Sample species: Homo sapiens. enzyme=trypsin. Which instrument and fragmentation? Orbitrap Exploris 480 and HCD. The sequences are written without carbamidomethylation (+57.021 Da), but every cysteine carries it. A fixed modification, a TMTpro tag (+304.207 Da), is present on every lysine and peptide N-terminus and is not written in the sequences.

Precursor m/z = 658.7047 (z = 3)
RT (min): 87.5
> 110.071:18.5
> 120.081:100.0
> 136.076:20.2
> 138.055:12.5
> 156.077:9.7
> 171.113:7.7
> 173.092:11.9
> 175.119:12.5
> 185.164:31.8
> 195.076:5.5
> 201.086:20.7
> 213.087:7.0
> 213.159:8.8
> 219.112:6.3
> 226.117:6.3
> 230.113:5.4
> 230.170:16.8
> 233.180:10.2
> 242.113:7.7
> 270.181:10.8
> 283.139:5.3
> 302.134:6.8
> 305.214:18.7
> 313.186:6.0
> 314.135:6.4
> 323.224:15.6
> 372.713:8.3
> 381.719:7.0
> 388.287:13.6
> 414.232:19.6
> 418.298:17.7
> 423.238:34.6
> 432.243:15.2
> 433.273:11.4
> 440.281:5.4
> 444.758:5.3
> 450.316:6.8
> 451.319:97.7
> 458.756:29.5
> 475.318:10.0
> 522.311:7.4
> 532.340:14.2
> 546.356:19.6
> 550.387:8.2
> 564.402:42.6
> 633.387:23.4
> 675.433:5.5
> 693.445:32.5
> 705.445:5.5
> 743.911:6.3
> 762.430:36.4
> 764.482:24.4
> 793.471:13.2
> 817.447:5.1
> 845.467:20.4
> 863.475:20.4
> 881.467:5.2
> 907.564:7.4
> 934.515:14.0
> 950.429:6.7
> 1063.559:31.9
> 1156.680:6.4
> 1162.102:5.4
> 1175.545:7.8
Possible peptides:
1. GLGTETAEFAELK (99%)
PTMs: only the fixed ones; Molecular formula: C76[13C]14H146N16[15N]4O28; Calculated monoisotopic mass: 1973.0967 Da; Error: -2.2 ppm; Bond coverage: 11 of 12; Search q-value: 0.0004; Protein match: CAP-Gly domain-containing linker protein 1 (CLIP1, P30622); Residues: 648-660; Organism: Homo sapiens; Observed mass: 1973.092 Da; Stretches of unproven order: G1-L2
Marked peaks: 120.08 = imm(F), 171.11 = internal LG, 173.09 = internal TA, 201.09 = internal AE, 219.11 = internal FA, 302.13 = internal ETA, 305.21 = whole tag, 451.32 = y1+, 475.32 = b2+, 532.34 = b3+, 564.40 = y2+, 633.39 = b4+, 675.43 = y3-H2O+, 693.45 = y3+, 762.43 = b5+, 764.48 = y4+, 845.47 = b6-H2O+, 863.48 = b6+, 934.52 = b7+, 1063.56 = b8+